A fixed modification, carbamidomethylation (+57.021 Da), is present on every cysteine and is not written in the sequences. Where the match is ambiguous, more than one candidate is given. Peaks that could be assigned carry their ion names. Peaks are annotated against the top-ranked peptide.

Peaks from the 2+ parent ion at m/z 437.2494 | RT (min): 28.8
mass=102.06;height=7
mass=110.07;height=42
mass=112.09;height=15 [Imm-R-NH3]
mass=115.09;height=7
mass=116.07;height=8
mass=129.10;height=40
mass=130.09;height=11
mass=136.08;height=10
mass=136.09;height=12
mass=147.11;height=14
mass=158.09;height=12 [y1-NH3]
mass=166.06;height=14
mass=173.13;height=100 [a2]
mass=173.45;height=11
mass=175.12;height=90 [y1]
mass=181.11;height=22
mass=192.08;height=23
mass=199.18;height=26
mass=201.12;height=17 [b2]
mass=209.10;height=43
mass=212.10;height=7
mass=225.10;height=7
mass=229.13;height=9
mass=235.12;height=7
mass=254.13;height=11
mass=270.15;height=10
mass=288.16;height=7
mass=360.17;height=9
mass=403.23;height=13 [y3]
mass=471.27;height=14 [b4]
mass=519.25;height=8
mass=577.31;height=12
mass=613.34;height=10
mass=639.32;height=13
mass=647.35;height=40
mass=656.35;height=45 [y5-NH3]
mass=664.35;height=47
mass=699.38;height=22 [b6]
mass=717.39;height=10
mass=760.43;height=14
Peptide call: SLNRIDR
Confidence: 80%

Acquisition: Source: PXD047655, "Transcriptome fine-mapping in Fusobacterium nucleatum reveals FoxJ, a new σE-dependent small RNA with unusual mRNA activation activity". Sample species: Fusobacterium nucleatum subsp. nucleatum ATCC 23726. Conditions of this sample: strain: ATCC 23726; material: cells; genome: NZ_CP028109.1. The digestion used trypsin. Mass spectrometer Orbitrap Fusion, fragmentation HCD.